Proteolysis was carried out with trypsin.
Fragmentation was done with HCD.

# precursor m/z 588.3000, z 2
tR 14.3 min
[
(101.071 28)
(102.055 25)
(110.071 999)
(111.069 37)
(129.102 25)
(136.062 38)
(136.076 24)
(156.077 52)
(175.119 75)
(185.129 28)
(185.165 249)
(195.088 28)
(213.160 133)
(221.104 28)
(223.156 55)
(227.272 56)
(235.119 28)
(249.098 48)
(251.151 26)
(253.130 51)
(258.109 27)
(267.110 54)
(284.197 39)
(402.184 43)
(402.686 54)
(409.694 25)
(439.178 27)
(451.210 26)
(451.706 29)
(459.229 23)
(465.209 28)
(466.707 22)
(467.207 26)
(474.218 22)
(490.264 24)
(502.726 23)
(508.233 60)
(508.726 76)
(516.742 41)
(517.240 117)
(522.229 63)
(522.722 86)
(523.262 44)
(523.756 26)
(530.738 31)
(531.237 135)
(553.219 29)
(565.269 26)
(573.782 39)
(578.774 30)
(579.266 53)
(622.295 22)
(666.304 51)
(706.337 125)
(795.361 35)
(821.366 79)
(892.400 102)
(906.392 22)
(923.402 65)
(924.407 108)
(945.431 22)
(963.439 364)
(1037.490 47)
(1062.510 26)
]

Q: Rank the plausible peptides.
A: LVAADSETVDR
How sure: secure, 99%
Other candidates: none close

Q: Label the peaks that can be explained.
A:
imm(E)	102.055
y1	175.119
a2	185.165
b2	213.160
int. AAD	258.109
b3	284.197
y7-H2O^2+	402.184
y4	490.264
y6	706.337
y7	821.366
y8	892.400
y9-H2O	945.431
y9	963.439
y10	1062.510

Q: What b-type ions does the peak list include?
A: b2 and b3.

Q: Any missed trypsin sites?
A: Missed sites: 0.

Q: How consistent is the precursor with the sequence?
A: The deviation from the calculated m/z of 588.2988 is +2.1 ppm.

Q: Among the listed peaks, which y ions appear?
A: y1, y4, y6, y7, y8, y9 and y10.